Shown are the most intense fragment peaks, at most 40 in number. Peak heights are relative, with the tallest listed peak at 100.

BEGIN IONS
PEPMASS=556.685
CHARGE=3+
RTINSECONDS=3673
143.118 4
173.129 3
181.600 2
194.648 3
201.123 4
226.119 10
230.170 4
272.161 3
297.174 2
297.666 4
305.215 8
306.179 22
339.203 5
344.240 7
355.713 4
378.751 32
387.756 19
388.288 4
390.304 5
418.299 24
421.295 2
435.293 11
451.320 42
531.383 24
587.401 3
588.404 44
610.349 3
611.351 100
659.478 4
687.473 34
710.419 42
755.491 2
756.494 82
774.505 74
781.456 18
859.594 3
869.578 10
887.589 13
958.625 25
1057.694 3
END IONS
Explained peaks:
173.13 → SL-CO internal
201.12 → SL internal
272.16 → SLA internal
297.67 → y2-NH3++
305.22 → whole tag
306.18 → y2++
355.71 → y3++
390.30 → a1
418.30 → b1
451.32 → y1
531.38 → b2
588.40 → b3
611.35 → y2
659.48 → a4
687.47 → b4
710.42 → y3
756.49 → b5-H2O
774.51 → b5
781.46 → y4
859.59 → a6
869.58 → b6-H2O
887.59 → b6
958.63 → b7
1057.69 → b8
Proposed peptide: (tmtpro)-ILGVSLAVC(cam)K(tmtpro), 0.99
Modifications: a TMTpro tag on the N-terminus, carbamidomethylation on C9 and a TMTpro tag on K10 | Chemical formula: C63[13C]14H136N14[15N]4O19S | Calculated mass: 1667.0301 Da | Matched intensity: 84% | Bonds covered: 9 of 9 | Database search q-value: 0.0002 | Precursor neutral mass: 1667.033 Da | Order not shown by the fragments: none

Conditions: The sample comes from Mus musculus. The sample: multiplex: pooled TMTpro-16plex channels of mixed experimental conditions. enzyme=trypsin. Instrument: Orbitrap Eclipse, HCD.